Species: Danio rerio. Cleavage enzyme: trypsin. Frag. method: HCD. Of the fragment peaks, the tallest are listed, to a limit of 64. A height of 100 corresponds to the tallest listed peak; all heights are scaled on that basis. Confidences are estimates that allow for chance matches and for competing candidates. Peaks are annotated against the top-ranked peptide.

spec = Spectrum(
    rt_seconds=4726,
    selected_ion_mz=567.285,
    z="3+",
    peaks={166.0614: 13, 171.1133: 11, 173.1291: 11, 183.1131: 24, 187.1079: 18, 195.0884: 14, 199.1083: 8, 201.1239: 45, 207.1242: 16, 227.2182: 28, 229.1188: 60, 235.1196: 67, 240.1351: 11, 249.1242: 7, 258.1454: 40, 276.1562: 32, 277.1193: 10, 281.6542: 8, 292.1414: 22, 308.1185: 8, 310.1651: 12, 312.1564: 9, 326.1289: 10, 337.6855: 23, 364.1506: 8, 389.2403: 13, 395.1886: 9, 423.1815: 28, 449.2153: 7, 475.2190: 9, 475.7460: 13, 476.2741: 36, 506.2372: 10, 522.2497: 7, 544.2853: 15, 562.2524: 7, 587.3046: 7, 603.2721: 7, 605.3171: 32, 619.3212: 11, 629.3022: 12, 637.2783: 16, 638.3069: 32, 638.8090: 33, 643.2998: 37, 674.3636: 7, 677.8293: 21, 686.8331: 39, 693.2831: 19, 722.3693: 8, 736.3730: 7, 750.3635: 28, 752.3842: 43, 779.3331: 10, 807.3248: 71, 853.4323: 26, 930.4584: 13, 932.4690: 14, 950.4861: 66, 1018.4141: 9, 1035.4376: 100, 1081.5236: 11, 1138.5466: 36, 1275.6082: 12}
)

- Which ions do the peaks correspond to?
  y2 +EK = 276.1562, y3 +I = 389.2403, y4 +S = 476.2741, y5 +E = 605.3171, y6 +F = 752.3842, y7 +T = 853.4323, y8 +P = 950.4861, y8^2+ = 475.7460, y9 +M = 1081.5236, y10 +G = 1138.5466, y11 +H = 1275.6082, y11^2+ = 638.3069, y12^2+ +P = 686.8331, y13^2+ +V = 736.3730, b2 +LD = 229.1188, b5^2+ +VPH = 281.6542, b6 +G = 619.3212, b6^2+ = 310.1651, b7 +M = 750.3635, y2-H2O = 258.1454, y5-H2O = 587.3046, y8-H2O = 932.4690, y11-H2O^2+ = 629.3022, y12-H2O^2+ = 677.8293, b5-H2O = 544.2853, b9-H2O = 930.4584, a2 = 201.1239, a7 = 722.3693, PT-CO internal = 171.1133, HG internal = 195.0884, PT internal = 199.1083, PH-CO internal = 207.1242, PH internal = 235.1196, TF internal = 249.1242, FE internal = 277.1193, PHG internal = 292.1414, DVP internal = 312.1564, HGM internal = 326.1289, FES internal = 364.1506, PHGM internal = 423.1815, DVPH internal = 449.2153, PTFE internal = 475.2190, PTFES internal = 562.2524, y11^2+ isotope = 638.8090

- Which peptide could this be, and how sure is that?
  LDVPHGMPTFESIEK 99%

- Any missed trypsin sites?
  None were missed.

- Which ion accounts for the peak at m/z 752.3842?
  m/z 752.3842 is due to y6, that is, the last 6 residues (FESIEK), charge 1+.

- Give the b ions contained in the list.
  b2, b5, b6 and b7.